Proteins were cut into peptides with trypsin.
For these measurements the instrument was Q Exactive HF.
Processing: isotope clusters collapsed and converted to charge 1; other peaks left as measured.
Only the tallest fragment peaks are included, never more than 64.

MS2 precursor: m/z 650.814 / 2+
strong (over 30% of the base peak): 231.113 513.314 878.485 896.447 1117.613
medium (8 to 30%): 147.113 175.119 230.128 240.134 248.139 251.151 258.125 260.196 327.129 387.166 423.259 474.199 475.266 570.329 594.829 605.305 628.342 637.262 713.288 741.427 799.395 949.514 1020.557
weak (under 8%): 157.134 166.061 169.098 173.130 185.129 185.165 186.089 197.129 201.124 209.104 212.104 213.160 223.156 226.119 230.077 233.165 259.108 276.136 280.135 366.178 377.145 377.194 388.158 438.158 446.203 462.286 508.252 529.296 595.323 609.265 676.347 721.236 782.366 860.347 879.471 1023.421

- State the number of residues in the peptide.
  10 residues in total.

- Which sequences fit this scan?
    QFEPNDFYLK (almost certain, 99%)

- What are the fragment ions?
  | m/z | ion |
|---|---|
| 147.113 | y1 |
| 260.196 | y2 |
| 423.259 | y3 |
| 570.329 | y4 |
| 799.395 | y6 |
| 896.447 | y7 |
| 276.136 | b2 |
| 782.366 | y6-NH3 |
| 258.125 | b2-H2O |
| 259.108 | b2-NH3 |
| 387.166 | b3-H2O |
| 713.288 | b6-H2O |
| 860.347 | b7-H2O |
| 1023.421 | b8-H2O |
| 248.139 | a2 |
| 327.129 | PND internal |
| 377.145 | NDF internal |
| 474.199 | PNDF internal |
| 637.262 | PNDFY internal |

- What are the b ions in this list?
  b2.

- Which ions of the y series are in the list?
  y1, y2, y3, y4, y6 and y7.

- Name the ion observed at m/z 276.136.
  m/z 276.136 corresponds to b2, i.e. the first 2 residues (QF), charge 1+.

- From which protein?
  Activity-dependent neuroprotector homeobox protein (ADNP, Q9H2P0), residues 40 to 49.